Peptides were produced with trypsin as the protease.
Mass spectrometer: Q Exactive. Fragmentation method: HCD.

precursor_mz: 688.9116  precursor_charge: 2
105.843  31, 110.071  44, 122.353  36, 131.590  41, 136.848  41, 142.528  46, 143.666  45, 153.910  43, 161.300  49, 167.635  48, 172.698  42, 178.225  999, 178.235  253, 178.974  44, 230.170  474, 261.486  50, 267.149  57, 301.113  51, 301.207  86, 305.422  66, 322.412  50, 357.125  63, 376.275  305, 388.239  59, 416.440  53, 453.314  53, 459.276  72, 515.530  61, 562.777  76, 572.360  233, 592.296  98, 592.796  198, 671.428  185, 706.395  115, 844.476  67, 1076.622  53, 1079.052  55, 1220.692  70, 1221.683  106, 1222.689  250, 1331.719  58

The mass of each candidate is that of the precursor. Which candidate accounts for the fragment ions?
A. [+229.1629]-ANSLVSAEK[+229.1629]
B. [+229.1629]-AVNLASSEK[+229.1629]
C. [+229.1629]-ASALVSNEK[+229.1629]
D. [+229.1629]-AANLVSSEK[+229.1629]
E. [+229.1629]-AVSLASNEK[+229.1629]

Choice C ([+229.1629]-ASALVSNEK[+229.1629]). Counting the matched b and y ions gives 3 for A, 3 for B, 8 for C, 3 for D and 5 for E.

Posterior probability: 0.99
Peaks accounted for: 230.170 [intact tag]; 301.207 [b1]; 376.275 [y1]; 388.239 [b2]; 459.276 [b3]; 572.360 [b4]; 671.428 [b5]; 706.395 [y4]; 1076.622 [y8]